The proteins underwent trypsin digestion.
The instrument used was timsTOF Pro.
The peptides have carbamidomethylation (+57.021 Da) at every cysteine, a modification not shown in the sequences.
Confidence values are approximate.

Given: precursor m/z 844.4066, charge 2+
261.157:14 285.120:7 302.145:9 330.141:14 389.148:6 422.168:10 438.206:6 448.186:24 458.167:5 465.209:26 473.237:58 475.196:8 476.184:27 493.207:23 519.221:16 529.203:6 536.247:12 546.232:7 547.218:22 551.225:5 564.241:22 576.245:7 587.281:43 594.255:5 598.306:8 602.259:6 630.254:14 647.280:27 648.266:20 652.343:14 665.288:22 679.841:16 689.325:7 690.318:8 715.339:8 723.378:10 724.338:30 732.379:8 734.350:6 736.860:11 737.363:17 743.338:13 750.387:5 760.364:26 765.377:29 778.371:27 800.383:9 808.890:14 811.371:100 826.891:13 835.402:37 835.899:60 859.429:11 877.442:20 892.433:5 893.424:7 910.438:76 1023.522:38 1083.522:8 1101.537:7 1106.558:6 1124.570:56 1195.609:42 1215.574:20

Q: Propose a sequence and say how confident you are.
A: ASGNYATIVSHNPDGGK (99%)

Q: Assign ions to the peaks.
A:
ion	m/z
y3	261.157
y5	473.237
y6	587.281
y7	724.338
y8	811.371
y9	910.438
y10	1023.522
y11	1124.570
y12	1195.609
y12^2+	598.306
y13^2+	679.841
y14^2+	736.860
y15^2+	765.377
y16^2+	808.890
b4	330.141
b5	493.207
b6	564.241
b7	665.288
b8	778.371
b9	877.442
b11	1101.537
b12	1215.574
y9-H2O	892.433
y11-H2O	1106.558
y16-NH3^2+	800.383
b5-H2O	475.196
b5-NH3	476.184
b6-H2O	546.232
b6-NH3	547.218
b7-H2O	647.280
b7-NH3	648.266
b8-H2O	760.364
b9-H2O	859.429
b11-H2O	1083.522
a4	302.145
a5	465.209
a6	536.247
p-H2O^2+	835.402
p-NH3^2+	835.899
internal SGNY	422.168
y14^2+ iso1	737.363